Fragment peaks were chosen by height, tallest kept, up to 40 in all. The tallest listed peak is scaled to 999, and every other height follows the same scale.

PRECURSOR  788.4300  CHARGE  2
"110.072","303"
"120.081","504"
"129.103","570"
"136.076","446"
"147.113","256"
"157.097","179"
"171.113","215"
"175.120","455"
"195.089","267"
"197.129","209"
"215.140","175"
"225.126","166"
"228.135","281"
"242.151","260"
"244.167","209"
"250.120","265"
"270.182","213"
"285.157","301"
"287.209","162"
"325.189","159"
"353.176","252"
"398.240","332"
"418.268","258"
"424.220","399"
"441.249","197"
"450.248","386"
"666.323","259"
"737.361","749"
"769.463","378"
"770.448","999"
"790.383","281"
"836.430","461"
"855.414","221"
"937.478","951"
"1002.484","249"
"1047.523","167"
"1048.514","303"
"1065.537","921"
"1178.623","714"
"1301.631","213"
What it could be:
#1 LGVQLQTVATDFQR 99%
PTMs: none | Theoretical neutral mass: 1574.8417 Da | Bond coverage: 10 of 13 | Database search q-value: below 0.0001 | Neutral mass: 1574.845 Da
Marked peaks: 175.120: y1, 450.248: y3, 666.323: y5, 737.361: y6, 836.430: y7, 937.478: y8, 1065.537: y9, 1178.623: y10, 171.113: b2, 270.182: b3, 398.240: b4, 1047.523: y9-H2O, 1048.514: y9-NH3, 129.103: internal GV-CO, 157.097: internal GV, 228.135: internal VQ, 242.151: internal QL, 285.157: internal GVQ, 120.081: F immonium

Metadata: The peptides result from digestion with trypsin. Method used for fragmentation: HCD.